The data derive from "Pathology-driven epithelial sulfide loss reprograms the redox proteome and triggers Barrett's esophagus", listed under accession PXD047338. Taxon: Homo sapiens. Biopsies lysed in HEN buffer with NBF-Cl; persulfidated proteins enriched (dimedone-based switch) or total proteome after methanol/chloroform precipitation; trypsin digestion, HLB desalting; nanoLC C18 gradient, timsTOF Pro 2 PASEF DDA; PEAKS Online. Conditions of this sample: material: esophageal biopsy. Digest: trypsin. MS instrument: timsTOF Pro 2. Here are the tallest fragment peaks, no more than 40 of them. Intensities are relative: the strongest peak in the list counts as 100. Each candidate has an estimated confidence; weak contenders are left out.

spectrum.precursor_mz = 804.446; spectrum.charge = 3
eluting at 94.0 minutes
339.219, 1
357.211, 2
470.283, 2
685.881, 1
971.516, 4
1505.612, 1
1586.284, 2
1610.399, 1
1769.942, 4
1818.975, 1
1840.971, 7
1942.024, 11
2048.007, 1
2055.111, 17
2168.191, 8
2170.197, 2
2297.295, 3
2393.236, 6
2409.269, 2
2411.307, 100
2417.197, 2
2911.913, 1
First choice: DKILTATIENNRVILEIDNAR, good, 90%
Formula: C103H179N31O35
Theoretical neutral mass: 2410.3180 Da
Share of listed intensity explained: 85%
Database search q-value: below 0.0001
Source protein: Keratin, type I cytoskeletal 13 (KRT13, P13646)
Residues: 164-184
Species: Homo sapiens
Observed mass: 2410.316 Da
Stretches of unproven order: D1-K2, T7-R21
What each peak is: 1769.942 y15; 1840.971 y16 +A; 1942.024 y17 +T; 971.516 y17^2; 2055.111 y18 +L; 2168.191 y19 +I; 357.211 b3 +DKI; 2411.307 precursor